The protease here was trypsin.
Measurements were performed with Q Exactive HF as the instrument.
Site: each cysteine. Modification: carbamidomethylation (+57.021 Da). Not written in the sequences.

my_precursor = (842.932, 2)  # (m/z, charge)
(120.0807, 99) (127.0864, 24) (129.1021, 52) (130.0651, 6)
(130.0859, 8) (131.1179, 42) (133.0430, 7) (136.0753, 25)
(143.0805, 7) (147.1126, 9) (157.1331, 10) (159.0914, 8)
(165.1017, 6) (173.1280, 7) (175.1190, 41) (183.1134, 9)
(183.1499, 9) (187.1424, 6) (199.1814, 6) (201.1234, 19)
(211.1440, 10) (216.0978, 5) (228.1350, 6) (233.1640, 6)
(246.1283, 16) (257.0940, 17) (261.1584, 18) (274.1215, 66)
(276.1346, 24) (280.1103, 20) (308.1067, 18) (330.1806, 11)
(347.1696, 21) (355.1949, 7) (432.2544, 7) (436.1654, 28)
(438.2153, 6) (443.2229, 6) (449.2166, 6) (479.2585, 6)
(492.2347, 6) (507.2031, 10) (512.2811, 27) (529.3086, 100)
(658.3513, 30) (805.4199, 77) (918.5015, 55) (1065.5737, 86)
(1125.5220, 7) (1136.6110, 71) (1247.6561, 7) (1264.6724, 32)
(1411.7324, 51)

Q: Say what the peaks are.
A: {"175.1190": "y1", "432.2544": "y4", "529.3086": "y5", "658.3513": "y6", "805.4199": "y7", "918.5015": "y8", "1065.5737": "y9", "1136.6110": "y10", "1264.6724": "y11", "1411.7324": "y12", "274.1215": "b2", "512.2811": "y5-NH3", "246.1283": "a2", "233.1640": "FL-CO internal", "261.1584": "FL internal", "276.1346": "FQ internal", "280.1103": "CF-CO internal", "308.1067": "CF internal", "347.1696": "FQA internal", "355.1949": "PSGL internal", "436.1654": "CFQ internal", "507.2031": "CFQA internal", "120.0807": "F immonium", "133.0430": "C(cam) immonium"}

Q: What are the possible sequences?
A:
#1 LCFQAFLFEPSGLR | 99%

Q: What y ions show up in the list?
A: y1, y4, y5, y6, y7, y8, y9, y10, y11 and y12.

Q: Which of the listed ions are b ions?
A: b2.

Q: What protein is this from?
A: RHD domain-containing protein (DPMN_026816, A0A9D4LVX5), residues 205 to 218.